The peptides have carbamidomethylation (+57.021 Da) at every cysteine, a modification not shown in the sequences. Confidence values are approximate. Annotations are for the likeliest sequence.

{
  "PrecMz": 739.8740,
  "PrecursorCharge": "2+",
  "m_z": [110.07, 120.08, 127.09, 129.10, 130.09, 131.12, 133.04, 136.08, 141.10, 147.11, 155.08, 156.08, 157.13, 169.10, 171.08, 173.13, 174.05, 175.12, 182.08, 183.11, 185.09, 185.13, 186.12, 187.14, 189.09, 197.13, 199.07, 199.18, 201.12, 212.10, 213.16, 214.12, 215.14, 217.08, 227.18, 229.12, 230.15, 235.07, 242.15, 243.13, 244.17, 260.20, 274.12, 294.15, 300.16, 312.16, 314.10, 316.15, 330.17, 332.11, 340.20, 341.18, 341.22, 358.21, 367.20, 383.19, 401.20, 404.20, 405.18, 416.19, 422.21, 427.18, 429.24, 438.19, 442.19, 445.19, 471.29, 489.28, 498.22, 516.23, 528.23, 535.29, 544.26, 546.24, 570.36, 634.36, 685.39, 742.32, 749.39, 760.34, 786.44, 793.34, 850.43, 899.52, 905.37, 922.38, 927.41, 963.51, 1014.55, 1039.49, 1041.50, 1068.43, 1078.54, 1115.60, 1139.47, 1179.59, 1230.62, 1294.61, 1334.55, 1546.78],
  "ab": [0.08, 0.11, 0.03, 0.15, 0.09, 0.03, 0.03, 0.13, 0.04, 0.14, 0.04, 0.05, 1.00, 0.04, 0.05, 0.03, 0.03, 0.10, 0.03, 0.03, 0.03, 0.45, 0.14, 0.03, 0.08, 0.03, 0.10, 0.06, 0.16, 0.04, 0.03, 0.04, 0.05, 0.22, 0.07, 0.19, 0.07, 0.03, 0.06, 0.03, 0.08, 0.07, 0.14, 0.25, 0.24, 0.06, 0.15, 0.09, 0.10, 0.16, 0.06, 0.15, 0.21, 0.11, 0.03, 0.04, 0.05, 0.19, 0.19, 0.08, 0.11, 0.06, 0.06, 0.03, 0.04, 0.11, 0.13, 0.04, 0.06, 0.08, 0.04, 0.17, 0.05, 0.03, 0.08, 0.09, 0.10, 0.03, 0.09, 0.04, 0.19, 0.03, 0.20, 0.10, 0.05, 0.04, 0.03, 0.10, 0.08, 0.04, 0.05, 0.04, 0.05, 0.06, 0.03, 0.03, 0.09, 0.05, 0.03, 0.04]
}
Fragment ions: 147.11: y1+, 294.15: y2+, 422.21: y3+, 535.29: y4+, 634.36: y5+, 749.39: y6+, 850.43: y7+, 963.51: y8+, 1078.54: y9+, 1179.59: y10+, 1294.61: y11+, 185.13: b2+, 300.16: b3+, 401.20: b4+, 516.23: b5+, 129.10: y1-H2O+, 130.09: y1-NH3+, 230.15: y2-CH4SO+, 358.21: y3-CH4SO+, 404.20: y3-H2O+, 405.18: y3-NH3+, 471.29: y4-CH4SO+, 570.36: y5-CH4SO+, 685.39: y6-CH4SO+, 786.44: y7-CH4SO+, 899.52: y8-CH4SO+, 1014.55: y9-CH4SO+, 1115.60: y10-CH4SO+, 1230.62: y11-CH4SO+, 383.19: b4-H2O+, 498.22: b5-H2O+, 157.13: a2+, 312.16: int LDT-H2O, 314.10: int DTD-H2O, 316.15: int TDV, 330.17: int LDT, 332.11: int DTD, 341.22: int VIQ, 429.24: int LTDV, 445.19: int LDTD
ID: ALDTDLTDVIQM[Oxidation]K
Certainty: 99%
Modifications: oxidation on M12
Monoisotopic mass: 1477.7334 Da
Precursor error: +0.0 ppm
Intensity explained: 62%
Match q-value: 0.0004
Protein match: SFRICE_010184 (LOC118273565, A0A2H1WKN8)
Residues whose order the peaks leave open: A1-L2

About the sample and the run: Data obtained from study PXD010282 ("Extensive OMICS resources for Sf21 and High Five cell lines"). Organisms in this study: Spodoptera frugiperda and Trichoplusia ni. Sample details: strain: Sf21; material: cells; extract: tryptic peptides, high pH reversed-phase prefractionated; method: MaxQuant Andromeda peak list, HCD FTMS. Enzymatic digestion was performed using trypsin. These are deconvoluted peaks, so an ion of higher charge, the precursor included, can appear at its 1+ m/z.